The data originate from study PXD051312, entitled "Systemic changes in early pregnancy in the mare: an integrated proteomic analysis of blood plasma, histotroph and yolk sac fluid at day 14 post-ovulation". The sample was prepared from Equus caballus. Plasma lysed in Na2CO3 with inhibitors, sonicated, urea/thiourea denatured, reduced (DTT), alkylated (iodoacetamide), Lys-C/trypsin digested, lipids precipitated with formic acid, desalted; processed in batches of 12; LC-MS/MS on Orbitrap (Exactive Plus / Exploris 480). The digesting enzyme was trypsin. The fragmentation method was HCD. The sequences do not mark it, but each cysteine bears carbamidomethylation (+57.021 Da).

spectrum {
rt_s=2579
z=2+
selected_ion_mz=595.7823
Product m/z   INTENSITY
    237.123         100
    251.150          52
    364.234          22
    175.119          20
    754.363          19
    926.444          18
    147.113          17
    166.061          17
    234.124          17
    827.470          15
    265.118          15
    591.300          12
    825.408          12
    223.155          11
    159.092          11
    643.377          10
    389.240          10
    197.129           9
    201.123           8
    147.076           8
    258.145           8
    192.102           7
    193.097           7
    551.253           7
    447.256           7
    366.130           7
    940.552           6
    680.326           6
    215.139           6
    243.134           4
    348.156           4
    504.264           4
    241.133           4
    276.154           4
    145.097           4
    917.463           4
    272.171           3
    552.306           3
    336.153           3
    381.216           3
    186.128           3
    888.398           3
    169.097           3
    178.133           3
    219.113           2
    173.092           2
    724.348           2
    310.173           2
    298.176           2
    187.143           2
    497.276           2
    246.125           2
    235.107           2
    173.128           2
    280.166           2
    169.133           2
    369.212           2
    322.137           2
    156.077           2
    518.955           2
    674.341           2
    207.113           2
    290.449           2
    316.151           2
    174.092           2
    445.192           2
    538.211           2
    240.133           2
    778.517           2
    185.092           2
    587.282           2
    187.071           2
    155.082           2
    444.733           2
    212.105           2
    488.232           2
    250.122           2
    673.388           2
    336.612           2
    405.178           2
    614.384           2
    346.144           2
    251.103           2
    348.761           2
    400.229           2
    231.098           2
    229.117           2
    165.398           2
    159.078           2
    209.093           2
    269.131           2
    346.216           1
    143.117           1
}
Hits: {"TYTAYSDLEK": 0.99}
Modified residues: none; Monoisotopic mass: 1189.5503 Da; Cleavages seen: 8 of 9; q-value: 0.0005
Matched peaks:
y1+ 147.113
a2+ 237.123
y2-H2O+ 258.145
b2+ 265.118
y2+ 276.154
int. SDL 316.151
int. AYS 322.137
int. YTA 336.153
b3-H2O+ 348.156
int. YSD 366.130
y3+ 389.240
int. SDLE 445.192
y4+ 504.264
y5+ 591.300
y6+ 754.363
y7+ 825.408
y8+ 926.444